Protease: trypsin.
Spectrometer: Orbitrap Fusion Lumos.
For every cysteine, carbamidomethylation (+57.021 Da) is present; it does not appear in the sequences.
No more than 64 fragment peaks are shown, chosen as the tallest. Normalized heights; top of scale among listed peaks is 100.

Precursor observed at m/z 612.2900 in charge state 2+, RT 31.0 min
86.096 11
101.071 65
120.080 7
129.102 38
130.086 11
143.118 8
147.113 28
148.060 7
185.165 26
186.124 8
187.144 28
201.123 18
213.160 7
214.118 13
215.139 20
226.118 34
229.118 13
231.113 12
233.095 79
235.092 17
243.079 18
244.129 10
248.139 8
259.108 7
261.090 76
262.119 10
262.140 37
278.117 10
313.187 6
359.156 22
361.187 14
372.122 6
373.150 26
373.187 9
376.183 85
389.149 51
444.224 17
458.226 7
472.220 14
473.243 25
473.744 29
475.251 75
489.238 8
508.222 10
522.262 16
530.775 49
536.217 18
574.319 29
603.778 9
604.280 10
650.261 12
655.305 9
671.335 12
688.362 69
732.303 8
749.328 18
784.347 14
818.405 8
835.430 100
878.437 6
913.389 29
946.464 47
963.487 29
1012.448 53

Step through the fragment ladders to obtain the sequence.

Given a precursor m/z of 612.2900 and a charge of 2+, the neutral mass equals 1222.565 Da.

y series read C-terminus first; origin at water plus a proton (19.018):
y1 147.113: +128.095 = K
y2 262.140: +115.027 = D
y3 376.183: +114.043 = N
y4 475.251: +99.068 = V
y5 574.319: +99.068 = V
y6 688.362: +114.043 = N
y7 835.430: +147.068 = F
y8 963.487: +128.057 = Q
Remainder from the last y ion to MH+: 260.09 = a gap that may be E + M (this step gives no order)

For the b series, read from the N-terminus and start from a proton (1.007):
b2 261.090: +260.083 = a gap that may be E + M (this step gives no order)
b3 389.149: +128.059 = Q
b4 536.217: +147.068 = F
b5 650.261: +114.044 = N
b6 749.328: +99.067 = V

The steps fix <260.083>QFNVVNDK, where a mass stands for residues that they leave open.

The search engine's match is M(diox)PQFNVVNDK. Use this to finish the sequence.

M(diox)P weighs 260.083, for the gap of 260.083.
The whole peptide comes to 1222.565 Da, against 1222.565 measured.

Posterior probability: 0.90
Marked peaks: y1 147.113, y2 262.140, y3 376.183, y4 475.251, y5 574.319, y6 688.362, y7 835.430, y8 963.487, y9++ 530.775, b2 261.090, b3 389.149, b4 536.217, b5 650.261, b6 749.328, y1-H2O 129.102, y1-NH3 130.086, y2-H2O 244.129, y3-NH3 359.156, y4-NH3 458.226, y6-NH3 671.335, y7-NH3 818.405, y8-NH3 946.464, y8-H2O++ 473.243, y9-NH3++ 522.262, b2-H2O 243.079, b3-NH3 372.122, b6-NH3 732.303, a2 233.095, a4 508.222, precursor-NH3++ 603.778, int(NV-CO) 186.124, int(NV) 214.118, int(PQ) 226.118, int(FN) 262.119, int(NVV) 313.187, int(FNV) 361.187, int(PQF) 373.187, imm(Q) 101.071, imm(F) 120.080, y8-H2O++ 13C 473.744, precursor-NH3++ 13C 604.280